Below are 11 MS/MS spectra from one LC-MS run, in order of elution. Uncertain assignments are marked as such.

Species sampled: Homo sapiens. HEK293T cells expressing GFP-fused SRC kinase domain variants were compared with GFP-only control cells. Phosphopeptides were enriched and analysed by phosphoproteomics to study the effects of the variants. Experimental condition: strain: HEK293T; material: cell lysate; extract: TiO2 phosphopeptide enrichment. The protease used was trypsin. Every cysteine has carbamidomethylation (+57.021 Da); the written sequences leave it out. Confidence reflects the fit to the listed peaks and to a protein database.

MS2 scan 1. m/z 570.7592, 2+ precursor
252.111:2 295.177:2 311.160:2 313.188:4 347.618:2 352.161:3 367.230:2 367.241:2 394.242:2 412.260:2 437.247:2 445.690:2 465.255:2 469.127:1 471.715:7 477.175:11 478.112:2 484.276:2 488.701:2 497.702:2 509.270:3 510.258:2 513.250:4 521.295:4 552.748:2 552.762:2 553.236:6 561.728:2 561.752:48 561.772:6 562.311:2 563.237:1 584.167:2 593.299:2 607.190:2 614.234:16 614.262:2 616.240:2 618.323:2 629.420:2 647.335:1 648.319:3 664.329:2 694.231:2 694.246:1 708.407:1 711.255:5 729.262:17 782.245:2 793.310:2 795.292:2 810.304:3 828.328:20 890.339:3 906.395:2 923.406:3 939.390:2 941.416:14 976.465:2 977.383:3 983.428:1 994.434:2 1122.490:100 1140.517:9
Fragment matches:
477.175  y(3)+
614.234  y(4)+
729.262  y(5)+
828.328  y(6)+
941.416  y(7)+
313.188  b(3)+
412.260  b(4)+
497.702  b(8)++
711.255  y(5)-H2O+
923.406  y(7)-H2O+
994.434  y(8)-H2O+
295.177  b(3)-H2O+
394.242  b(4)-H2O+
509.270  b(5)-H2O+
510.258  b(5)-NH3+
890.339  b(7)-NH3+
977.383  b(8)-NH3+
488.701  b(8)-H2O++
561.752  p-H2O++
1140.517  p+
352.161  int(VDH)
Peptide candidates:
#1 QALVDHY(ph)SK, 0.99
Molecular formula: C47H74N13O18P | Matched intensity: 47%

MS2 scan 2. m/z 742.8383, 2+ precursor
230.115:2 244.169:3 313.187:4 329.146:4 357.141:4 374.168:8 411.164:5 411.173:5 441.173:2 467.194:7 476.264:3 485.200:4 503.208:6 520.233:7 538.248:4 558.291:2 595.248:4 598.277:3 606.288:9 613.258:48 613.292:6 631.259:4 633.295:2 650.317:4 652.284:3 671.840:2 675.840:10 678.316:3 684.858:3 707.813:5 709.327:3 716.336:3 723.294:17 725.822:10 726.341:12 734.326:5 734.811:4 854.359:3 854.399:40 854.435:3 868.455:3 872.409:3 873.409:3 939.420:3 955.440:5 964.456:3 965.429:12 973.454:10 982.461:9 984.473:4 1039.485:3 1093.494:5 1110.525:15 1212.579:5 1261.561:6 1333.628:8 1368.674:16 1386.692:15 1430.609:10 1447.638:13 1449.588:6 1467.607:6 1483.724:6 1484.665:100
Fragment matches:
244.169  y(2)+
411.164  y(3)+
613.258  y(5)+
854.399  y(7)+
982.461  y(8)+
1110.525  y(9)+
606.288  y(10)++
678.316  y(12)++
503.208  b(5)+
631.259  b(6)+
872.409  b(8)+
973.454  b(9)+
313.187  y(3)-H3PO4+
595.248  y(5)-H2O+
723.294  y(6)-H2O+
964.456  y(8)-H2O+
965.429  y(8)-NH3+
1093.494  y(9)-NH3+
357.141  b(4)-H2O+
485.200  b(5)-H2O+
726.341  b(7)-H2O+
955.440  b(9)-H2O+
734.326  p-NH3++
1484.665  p+
230.115  int(TQ)
374.168  int(GSTQ)
Peptide candidates:
#1 EGSTQQLQTTS(ph)PK, 0.99
Molecular formula: C57H98N17O27P | Matched intensity: 62%

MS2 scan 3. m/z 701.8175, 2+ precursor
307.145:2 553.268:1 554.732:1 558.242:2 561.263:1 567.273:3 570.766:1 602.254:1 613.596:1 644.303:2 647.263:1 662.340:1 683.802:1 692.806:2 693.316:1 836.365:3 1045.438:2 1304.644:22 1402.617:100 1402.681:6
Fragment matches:
307.145  y(2)+
558.242  y(9)++
836.365  b(8)+
692.806  p-H2O++
1402.617  p+
Peptide candidates:
#1 LSSAGPRS(ph)PYCK, 0.85
#2 something else, 0.15
Molecular formula: C56H92N17O21PS | Matched intensity: 70%

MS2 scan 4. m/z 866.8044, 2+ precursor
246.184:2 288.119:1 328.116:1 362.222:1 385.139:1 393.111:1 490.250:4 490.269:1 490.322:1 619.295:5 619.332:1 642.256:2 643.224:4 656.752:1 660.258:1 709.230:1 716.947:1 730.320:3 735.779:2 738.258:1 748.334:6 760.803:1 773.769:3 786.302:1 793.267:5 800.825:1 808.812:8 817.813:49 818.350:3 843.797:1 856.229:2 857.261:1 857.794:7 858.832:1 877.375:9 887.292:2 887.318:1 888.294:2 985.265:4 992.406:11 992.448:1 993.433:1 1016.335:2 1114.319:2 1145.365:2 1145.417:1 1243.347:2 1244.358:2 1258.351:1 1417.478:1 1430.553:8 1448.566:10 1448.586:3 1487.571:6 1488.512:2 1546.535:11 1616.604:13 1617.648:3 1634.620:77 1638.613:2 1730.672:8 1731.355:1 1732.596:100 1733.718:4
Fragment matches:
619.295  y(5)+
1114.319  b(9)+
760.803  y(12)-H3PO4++
1016.335  b(9)-H3PO4+
817.813  p-H3PO4++
857.794  p-H2O++
1732.596  p+
Peptide candidates:
#1 GGTGNWMS(ph)Y(ph)VNCAR, 0.35
#2 GGT(ph)GNWMS(ph)YVNCAR, 0.20
#3 something else, 0.45
Too few site-determining ions to place the modification firmly.

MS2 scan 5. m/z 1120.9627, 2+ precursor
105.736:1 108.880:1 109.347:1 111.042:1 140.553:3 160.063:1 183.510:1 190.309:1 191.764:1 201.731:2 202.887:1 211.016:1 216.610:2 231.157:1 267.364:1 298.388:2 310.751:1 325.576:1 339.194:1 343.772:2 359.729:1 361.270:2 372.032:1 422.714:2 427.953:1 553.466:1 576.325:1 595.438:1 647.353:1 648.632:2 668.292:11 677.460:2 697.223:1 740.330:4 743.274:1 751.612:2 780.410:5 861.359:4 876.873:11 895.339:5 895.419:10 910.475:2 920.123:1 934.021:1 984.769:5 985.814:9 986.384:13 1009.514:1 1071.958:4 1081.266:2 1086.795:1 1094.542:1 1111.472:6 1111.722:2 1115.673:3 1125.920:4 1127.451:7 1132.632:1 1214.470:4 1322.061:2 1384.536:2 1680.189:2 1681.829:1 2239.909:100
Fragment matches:
1127.451  y(9)+
1214.470  y(10)+
668.292  b(7)+
895.339  y(7)-NH3+
743.274  y(14)-NH3++
1071.958  p-H3PO4++
Peptide candidates:
#1 SFSTGTSAGGSSSSQQNS(ph)PQMK, 0.60
#2 something else, 0.40

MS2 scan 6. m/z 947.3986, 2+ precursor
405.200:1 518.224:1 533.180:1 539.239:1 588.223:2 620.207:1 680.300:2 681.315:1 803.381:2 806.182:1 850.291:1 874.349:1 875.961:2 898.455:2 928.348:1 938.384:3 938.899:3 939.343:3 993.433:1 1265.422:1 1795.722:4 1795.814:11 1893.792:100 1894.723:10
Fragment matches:
405.200  y(3)+
680.300  y(6)+
993.433  y(9)+
874.349  b(15)++
803.381  b(7)-H3PO4+
938.384  p-H2O++
938.899  p-NH3++
1893.792  p+
Peptide candidates:
#1 SRLT(ph)PVS(ph)PESSSTEEK, 0.40
#2 S(ph)RLTPVS(ph)PESSSTEEK, 0.35
#3 S(ph)RLT(ph)PVSPESSSTEEK, 0.10
Too few site-determining ions to place the modification firmly.

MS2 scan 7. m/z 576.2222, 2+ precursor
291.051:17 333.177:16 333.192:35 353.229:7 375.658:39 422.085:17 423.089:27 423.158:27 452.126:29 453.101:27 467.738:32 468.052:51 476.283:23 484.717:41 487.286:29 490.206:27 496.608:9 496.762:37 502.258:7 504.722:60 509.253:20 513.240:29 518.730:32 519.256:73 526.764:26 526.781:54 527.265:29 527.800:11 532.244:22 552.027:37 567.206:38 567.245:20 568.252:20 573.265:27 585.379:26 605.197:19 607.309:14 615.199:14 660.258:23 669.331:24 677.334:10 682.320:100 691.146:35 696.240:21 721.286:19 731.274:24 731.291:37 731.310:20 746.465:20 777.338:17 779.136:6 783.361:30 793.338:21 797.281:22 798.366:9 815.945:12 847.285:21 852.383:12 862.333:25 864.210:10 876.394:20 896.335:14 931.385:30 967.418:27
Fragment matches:
333.177  y(3)+
519.256  y(4)+
682.320  y(5)+
783.361  y(6)+
852.383  y(7)-H2O+
452.126  b(4)-H2O+
453.101  b(4)-NH3+
721.286  b(6)-H3PO4+
Peptide candidates:
#1 NS(ph)STYWEGK, 0.60
#2 NSS(ph)TYWEGK, 0.35
Too few site-determining ions to place the modification firmly.

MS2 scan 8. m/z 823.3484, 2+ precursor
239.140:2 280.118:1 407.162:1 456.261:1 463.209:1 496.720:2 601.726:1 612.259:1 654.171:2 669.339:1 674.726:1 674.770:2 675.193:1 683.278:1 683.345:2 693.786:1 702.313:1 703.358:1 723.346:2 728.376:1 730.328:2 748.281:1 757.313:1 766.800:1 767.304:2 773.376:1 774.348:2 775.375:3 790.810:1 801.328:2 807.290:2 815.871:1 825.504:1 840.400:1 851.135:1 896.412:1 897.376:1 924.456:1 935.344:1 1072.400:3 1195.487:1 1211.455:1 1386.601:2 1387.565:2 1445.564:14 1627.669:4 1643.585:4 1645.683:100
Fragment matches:
463.209  y(3)+
807.290  y(5)+
935.344  y(6)+
1072.400  y(7)+
674.770  y(9)++
1445.564  y(10)+
766.800  y(11)++
774.348  p-H3PO4++
1645.683  p+
767.304  y(11)++ 13C
Peptide candidates:
#1 ISPFEHQTY(ph)CQR, 0.85
#2 something else, 0.15
Molecular formula: C68H101N20O24PS | Matched intensity: 69%

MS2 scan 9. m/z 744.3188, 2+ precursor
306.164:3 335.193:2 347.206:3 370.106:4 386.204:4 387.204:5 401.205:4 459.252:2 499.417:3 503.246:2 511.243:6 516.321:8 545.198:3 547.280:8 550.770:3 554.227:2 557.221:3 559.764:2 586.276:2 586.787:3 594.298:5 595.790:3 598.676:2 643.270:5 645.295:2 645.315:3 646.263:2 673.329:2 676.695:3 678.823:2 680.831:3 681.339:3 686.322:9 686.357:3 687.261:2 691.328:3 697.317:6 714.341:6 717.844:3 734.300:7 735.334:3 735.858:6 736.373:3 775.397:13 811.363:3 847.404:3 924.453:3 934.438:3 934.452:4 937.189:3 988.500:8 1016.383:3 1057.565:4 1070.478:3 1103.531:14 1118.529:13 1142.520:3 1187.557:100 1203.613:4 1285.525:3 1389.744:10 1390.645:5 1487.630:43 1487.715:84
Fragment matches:
516.321  y(4)+
847.404  y(7)+
934.452  y(8)+
511.243  y(9)++
1118.529  y(10)+
559.764  y(10)++
1285.525  y(11)+
643.270  y(11)++
370.106  b(3)+
386.204  y(3)-NH3+
550.770  y(10)-H2O++
1187.557  y(11)-H3PO4+
1487.630  p+
Peptide candidates:
#1 TTS(ph)PSSDTDLLDR, 0.99
Molecular formula: C56H95N16O29P | Matched intensity: 40%

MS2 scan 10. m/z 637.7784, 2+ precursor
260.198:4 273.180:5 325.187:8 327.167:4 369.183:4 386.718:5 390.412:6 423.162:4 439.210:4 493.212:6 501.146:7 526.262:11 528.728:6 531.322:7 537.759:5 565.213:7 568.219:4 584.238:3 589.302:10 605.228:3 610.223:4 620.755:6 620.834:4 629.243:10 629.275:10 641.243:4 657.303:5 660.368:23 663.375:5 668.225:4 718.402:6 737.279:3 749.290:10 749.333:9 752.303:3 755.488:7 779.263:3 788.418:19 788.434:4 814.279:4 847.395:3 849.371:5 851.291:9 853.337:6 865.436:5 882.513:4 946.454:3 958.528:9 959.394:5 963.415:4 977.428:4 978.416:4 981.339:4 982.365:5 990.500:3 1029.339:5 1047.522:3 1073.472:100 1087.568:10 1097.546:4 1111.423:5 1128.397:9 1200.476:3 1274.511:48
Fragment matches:
260.198  y(2)+
749.290  y(5)+
1073.472  y(8)+
526.262  b(5)+
959.394  y(7)-NH3+
528.728  y(8)-NH3++
1111.423  b(9)-NH3+
629.275  p-NH3++
325.187  int(PQV)
568.219  int(PQVY(ph))
814.279  int(PQVY(ph)MD)
Peptide candidates:
#1 SNPQVY(ph)MDIK, 0.90
Molecular formula: C52H84N13O20PS | Matched intensity: 32%

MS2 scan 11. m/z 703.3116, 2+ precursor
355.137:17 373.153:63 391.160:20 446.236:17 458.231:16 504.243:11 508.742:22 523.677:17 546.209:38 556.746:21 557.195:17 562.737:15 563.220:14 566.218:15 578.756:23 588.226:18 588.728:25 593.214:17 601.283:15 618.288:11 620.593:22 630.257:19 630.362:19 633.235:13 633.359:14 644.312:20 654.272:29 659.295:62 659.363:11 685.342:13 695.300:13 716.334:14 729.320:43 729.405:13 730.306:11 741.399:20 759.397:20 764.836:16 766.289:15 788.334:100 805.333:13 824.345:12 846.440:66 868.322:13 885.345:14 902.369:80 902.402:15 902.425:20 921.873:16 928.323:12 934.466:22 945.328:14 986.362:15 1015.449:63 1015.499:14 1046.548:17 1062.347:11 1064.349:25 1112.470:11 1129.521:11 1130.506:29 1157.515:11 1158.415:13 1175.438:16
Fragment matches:
546.209  y(3)+
659.295  y(4)+
788.334  y(5)+
902.369  y(6)+
1015.449  y(7)+
1129.521  y(8)+
391.160  b(3)+
504.243  b(4)+
618.288  b(5)+
885.345  y(6)-NH3+
1112.470  y(8)-NH3+
556.746  y(8)-NH3++
373.153  b(3)-H2O+
729.320  b(6)-H2O+
730.306  b(6)-NH3+
Peptide candidates:
#1 EFNLNELY(ph)QR, 0.99
Molecular formula: C59H89N16O22P | Matched intensity: 39%